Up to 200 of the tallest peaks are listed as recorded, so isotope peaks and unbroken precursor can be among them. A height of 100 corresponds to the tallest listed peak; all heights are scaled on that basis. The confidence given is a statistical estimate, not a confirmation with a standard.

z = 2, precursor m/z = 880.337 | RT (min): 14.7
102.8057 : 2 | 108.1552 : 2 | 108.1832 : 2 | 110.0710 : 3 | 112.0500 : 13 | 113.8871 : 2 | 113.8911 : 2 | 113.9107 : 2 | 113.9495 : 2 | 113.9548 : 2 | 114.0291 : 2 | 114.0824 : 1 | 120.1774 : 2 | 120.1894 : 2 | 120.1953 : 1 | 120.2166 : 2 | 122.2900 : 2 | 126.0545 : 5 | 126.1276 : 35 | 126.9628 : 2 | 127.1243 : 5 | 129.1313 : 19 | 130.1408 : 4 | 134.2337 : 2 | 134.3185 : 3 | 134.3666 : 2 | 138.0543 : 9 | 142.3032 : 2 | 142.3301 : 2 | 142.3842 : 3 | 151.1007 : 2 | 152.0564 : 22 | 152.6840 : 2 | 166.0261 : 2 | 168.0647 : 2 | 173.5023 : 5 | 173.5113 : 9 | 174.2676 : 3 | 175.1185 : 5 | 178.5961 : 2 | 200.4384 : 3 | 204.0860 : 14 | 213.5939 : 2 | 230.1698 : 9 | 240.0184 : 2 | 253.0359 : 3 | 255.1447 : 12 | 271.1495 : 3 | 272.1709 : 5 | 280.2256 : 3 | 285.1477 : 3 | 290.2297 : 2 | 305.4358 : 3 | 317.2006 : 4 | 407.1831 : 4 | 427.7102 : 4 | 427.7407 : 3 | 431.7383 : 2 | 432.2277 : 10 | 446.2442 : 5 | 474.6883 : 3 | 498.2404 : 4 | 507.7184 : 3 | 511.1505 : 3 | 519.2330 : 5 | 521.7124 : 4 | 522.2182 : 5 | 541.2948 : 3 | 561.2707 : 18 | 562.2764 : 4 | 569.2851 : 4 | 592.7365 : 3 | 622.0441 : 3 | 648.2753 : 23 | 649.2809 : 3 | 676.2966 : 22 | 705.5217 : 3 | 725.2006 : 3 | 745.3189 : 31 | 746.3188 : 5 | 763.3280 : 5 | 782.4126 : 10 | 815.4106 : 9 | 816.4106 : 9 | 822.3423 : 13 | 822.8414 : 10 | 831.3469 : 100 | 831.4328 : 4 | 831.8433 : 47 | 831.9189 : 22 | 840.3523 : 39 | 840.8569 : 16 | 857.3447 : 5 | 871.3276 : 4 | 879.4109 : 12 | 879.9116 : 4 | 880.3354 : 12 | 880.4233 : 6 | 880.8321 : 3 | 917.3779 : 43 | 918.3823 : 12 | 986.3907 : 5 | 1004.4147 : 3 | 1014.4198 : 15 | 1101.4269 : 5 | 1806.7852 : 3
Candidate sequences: {"(+229.16)-SEDDS(+79.97)PGDESC(+57.02)PR": "99%"}
Modifications: a TMT 6/10/11-plex tag on the N-terminus, phosphorylation on S5 and carbamidomethylation on C11 | Molecular formula: C62[13C]4H104N18[15N]O33PS | Monoisotopic mass: 1758.6607 Da | Bonds covered: 9 of 12 | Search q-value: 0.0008 | Protein: Lysosomal-trafficking regulator (LYST, Q99698) | Precursor neutral mass: 1758.659 Da | Stretches of unproven order: P6-D8, S10-C11
Annotated peaks:
  126.1276 reporter
  127.1243 reporter
  129.1313 reporter
  130.1408 reporter
  175.1185 y_1
  230.1698 intact tag
  255.1447 y_2-NH3
  272.1709 y_2
  317.2006 b_1
  446.2442 b_2
  519.2330 y_4
  561.2707 b_3
  562.2764 b_3 13C
  648.2753 y_5
  649.2809 y_5 13C
  676.2966 b_4
  745.3189 b_5-H3PO4
  746.3188 b_5-H3PO4 13C
  831.3469 precursor-H3PO4++
  831.8433 precursor-H3PO4++ 13C
  871.3276 precursor-H2O++
  880.3354 precursor++
  880.8321 precursor++ 13C
  917.3779 y_8
  918.3823 y_8 13C
  986.3907 y_9-H3PO4
  1014.4198 b_8-H3PO4
  1101.4269 y_10-H3PO4

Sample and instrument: Species: Homo sapiens. Phosphoproteomic comparison of non-functioning pituitary neuroendocrine tumours grouped as non-invasive/non-recurrent, invasive and recurrent, aiming to find phosphorylation markers of recurrence after surgery. Tumour lysates were pooled per subgroup, TMT 4-plex labelled, combined, fractionated into 12 fractions and each fraction run in duplicate. Conditions of this sample: material: pituitary tumour tissue; clinical group: non-functioning pituitary tumour; extract: TiO2 phosphopeptide enrichment; tmt channels: non-invasive/non-recurrent (126), invasive (127, 129), recurrent (130); fraction: bRPLC fraction 2. Proteolysis: trypsin. Fragmentation by HCD; spectra measured on LTQ Orbitrap.